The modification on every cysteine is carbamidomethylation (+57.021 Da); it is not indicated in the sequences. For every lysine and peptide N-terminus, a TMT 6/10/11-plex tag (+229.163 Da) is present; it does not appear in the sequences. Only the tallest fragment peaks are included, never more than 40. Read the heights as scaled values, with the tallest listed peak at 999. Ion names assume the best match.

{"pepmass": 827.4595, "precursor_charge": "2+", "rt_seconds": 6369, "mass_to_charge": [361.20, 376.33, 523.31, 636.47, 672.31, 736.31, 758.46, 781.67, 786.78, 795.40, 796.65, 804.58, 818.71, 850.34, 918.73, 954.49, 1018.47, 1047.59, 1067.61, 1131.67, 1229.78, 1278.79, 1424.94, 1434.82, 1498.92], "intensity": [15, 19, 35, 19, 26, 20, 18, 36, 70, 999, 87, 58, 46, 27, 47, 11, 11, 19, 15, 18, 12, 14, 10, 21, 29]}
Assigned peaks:
  361.20 b1
  376.33 y1
  523.31 y2
  636.47 y3
  736.31 b4
  804.58 y5
  818.71 parent-H2O²⁺
  850.34 b5
  918.73 y6
  1018.47 b7
  1131.67 b8
Candidate: MM[Oxidation]VENPALFK (85%) or M[Oxidation]MVENPALFK (15%)
The fragments leave the site open.
Modifications: oxidation on M2 | Molecular formula: C69[13C]8H126N14[15N]2O19S2 | Intensity explained: 19% | Cleavages seen: 6 of 9 | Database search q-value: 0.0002

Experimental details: Derived from Paratrimastix pyriformis. Recorded for this sample: material: cells; tmt channels: differential centrifugation subcellular fractions (LOPIT). Digestion: trypsin. Instrument and fragmentation method: Orbitrap Fusion, CID. The fragment scans are low resolution (about ±0.5 m/z).